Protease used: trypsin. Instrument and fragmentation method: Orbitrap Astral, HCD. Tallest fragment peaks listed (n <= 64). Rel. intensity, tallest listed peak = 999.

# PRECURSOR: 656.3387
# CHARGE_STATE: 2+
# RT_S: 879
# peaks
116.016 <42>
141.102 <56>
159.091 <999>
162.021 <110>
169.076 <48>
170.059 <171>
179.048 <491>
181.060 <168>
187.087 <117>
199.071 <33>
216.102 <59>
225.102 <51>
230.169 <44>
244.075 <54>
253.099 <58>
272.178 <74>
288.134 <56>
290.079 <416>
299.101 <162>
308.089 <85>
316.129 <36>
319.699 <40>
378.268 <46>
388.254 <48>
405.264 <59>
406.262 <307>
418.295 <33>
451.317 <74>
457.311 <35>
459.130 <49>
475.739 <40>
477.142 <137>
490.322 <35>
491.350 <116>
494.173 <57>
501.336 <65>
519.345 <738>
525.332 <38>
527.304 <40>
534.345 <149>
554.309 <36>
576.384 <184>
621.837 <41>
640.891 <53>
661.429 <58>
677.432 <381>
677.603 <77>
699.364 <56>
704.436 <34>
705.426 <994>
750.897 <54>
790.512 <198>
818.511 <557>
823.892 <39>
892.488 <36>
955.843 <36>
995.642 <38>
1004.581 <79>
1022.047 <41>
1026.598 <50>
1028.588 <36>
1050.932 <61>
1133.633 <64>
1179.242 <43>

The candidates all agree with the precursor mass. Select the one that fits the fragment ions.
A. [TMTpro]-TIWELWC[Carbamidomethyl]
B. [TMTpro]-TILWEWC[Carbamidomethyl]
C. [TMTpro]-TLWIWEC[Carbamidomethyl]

The peptide is [TMTpro]-TLWIWEC[Carbamidomethyl] (C). Matching the b and y ions to the spectrum gives 5 for A, 6 for B and 9 for C.

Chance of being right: 0.99
Peak assignments: 159.091 immonium W, 179.048 y1+, 288.134 internal WE-CO, 290.079 y2-H2O+, 308.089 y2+, 316.129 internal WE, 378.268 a1+, 406.262 b1+, 491.350 a2+, 494.173 y3+, 501.336 b2-H2O+, 519.345 b2+, 677.432 a3+, 705.426 b3+, 790.512 a4+, 818.511 b4+, 1004.581 b5+, 1133.633 b6+